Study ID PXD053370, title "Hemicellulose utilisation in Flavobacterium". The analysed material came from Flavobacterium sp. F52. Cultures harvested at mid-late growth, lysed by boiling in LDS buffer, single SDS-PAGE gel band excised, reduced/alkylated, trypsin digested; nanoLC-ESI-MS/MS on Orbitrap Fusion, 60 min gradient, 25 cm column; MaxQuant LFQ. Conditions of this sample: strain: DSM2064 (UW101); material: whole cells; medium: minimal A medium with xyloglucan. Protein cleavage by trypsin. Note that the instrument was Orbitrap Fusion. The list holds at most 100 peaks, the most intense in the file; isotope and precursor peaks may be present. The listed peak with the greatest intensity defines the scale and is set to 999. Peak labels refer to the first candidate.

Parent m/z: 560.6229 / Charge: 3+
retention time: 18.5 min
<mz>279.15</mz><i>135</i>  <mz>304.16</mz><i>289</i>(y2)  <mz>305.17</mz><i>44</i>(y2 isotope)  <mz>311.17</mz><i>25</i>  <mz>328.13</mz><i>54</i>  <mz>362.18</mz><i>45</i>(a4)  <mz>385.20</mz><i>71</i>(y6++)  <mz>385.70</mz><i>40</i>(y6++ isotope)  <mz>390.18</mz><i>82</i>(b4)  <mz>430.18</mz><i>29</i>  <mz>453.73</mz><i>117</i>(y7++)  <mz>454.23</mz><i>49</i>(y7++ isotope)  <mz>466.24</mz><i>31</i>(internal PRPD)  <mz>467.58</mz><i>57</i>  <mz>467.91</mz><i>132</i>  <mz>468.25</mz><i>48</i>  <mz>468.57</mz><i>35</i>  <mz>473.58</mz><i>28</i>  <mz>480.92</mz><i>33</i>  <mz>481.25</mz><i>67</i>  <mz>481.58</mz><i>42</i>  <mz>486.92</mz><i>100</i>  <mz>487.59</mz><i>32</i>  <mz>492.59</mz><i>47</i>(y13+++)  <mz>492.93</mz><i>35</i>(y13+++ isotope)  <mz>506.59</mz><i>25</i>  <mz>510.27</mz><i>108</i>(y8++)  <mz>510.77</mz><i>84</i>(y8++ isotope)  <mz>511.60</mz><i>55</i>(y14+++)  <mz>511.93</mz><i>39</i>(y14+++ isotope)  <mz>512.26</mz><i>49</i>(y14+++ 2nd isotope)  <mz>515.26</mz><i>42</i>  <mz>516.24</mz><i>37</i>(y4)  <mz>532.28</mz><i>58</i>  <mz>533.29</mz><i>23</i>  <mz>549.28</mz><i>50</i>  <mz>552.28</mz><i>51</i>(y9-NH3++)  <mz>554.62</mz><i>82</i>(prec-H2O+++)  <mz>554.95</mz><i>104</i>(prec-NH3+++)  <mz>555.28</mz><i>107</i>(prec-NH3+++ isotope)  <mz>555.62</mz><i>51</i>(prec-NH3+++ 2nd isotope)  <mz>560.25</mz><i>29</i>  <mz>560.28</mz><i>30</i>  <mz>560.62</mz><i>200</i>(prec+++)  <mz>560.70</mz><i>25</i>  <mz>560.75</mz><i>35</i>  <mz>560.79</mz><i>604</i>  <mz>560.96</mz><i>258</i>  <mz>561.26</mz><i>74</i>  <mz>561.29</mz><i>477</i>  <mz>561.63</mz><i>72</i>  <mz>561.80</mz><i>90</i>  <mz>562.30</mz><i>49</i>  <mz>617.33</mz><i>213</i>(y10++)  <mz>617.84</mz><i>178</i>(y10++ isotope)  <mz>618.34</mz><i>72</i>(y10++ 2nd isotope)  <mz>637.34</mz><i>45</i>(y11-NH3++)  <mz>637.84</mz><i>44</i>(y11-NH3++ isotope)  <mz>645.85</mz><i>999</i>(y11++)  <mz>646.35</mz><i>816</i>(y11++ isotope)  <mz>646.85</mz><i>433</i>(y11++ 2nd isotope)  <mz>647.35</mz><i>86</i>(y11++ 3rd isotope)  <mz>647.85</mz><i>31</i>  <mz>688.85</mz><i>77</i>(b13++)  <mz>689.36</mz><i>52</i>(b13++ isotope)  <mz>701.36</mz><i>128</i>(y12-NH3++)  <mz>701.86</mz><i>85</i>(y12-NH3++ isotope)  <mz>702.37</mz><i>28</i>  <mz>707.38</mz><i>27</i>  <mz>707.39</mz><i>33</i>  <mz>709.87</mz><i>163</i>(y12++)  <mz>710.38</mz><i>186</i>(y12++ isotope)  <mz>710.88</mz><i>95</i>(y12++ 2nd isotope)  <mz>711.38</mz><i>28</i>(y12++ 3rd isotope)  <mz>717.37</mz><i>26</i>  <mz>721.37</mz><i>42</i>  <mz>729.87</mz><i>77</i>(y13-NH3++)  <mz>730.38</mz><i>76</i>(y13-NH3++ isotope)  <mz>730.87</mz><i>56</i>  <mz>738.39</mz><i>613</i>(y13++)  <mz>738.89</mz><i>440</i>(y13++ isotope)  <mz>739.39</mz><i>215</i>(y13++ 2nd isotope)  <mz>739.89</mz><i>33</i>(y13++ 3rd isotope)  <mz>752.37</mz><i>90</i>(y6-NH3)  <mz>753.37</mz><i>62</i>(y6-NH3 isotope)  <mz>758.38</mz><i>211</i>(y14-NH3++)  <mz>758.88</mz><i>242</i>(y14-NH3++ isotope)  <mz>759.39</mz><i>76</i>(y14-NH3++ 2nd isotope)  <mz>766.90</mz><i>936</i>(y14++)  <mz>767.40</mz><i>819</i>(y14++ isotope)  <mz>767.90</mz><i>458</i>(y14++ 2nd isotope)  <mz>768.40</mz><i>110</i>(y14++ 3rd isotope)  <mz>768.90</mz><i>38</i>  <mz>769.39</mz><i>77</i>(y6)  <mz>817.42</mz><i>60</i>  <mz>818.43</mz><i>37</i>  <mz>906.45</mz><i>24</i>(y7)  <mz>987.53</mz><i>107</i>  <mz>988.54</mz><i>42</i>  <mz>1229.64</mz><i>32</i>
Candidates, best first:
1. FGGQGITIHPRPDER (confident, 99%)
Elemental formula: C73H114N24O22
Bond coverage: 10 of 14
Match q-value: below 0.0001
Source protein: Pyridoxine 5'-phosphate synthase (pdxJ, A0AAC9CXT7)
Residues: 35-49
Order not shown by the fragments: I6-T7, P10-R11, P12-D13, E14-R15